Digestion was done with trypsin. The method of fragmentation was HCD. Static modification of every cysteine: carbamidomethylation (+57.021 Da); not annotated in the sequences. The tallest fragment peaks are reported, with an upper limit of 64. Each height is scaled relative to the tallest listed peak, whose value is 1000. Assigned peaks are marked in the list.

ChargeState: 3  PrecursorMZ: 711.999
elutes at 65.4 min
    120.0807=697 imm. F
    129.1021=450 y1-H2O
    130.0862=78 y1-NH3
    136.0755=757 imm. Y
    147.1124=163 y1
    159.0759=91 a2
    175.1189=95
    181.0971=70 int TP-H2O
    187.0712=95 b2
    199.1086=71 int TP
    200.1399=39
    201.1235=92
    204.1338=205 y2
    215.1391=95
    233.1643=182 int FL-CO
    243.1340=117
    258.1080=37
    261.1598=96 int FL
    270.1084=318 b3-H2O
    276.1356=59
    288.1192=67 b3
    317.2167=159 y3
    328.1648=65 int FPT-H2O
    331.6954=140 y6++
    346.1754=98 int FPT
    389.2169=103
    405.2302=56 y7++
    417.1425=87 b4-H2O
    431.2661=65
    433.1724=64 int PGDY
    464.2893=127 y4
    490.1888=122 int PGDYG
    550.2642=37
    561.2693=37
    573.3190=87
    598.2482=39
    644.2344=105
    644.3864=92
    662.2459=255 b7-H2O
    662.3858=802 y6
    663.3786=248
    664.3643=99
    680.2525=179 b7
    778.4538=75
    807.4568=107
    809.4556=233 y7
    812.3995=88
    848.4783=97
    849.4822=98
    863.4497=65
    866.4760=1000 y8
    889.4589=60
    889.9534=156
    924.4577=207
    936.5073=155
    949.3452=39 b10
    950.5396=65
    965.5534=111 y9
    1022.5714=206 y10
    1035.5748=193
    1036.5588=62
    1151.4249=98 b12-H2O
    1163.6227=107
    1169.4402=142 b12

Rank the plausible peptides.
{"DATM[Oxidation]SGTPGDYGVGFPTFLGK": 0.99}

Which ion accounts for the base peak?
m/z 866.4760 is assigned as y8, that is, the last 8 residues (GFPTFLGK), charge 1+.